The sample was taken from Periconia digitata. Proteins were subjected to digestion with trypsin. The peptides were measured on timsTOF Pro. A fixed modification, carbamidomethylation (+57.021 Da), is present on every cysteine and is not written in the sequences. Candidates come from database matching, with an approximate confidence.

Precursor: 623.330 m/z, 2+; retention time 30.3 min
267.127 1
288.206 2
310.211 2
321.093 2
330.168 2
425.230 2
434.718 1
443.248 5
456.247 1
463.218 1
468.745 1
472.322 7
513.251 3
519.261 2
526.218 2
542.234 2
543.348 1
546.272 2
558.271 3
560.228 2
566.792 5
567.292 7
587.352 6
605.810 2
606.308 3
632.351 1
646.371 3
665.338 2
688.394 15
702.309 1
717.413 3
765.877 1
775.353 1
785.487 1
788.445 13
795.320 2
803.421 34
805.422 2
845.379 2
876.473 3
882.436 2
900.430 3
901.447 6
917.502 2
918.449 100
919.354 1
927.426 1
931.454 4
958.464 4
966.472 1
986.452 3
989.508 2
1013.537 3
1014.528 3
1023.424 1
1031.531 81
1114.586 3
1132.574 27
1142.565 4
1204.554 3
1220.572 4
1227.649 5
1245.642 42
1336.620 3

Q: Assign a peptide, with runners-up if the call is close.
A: ITLDDTDAIIR [99%]

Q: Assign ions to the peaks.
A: 288.206 -> y2 | 472.322 -> y4 | 587.352 -> y5 | 688.394 -> y6 | 803.421 -> y7 | 918.449 -> y8 | 1031.531 -> y9 | 1132.574 -> y10 | 566.792 -> y10^2 | 443.248 -> b4 | 558.271 -> b5 | 845.379 -> b8 | 958.464 -> b9 | 900.430 -> y8-18 | 310.211 -> b3-18 | 567.292 -> y10^2 isotope

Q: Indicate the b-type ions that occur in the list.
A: b4, b5, b8 and b9.

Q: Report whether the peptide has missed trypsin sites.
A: None.

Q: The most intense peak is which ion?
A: That peak, m/z 918.449, is y8: the last 8 residues (DDTDAIIR), charge 1+.

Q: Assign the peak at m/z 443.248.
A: The peak at m/z 443.248 belongs to b4, i.e. the first 4 residues (ITLD), charge 1+.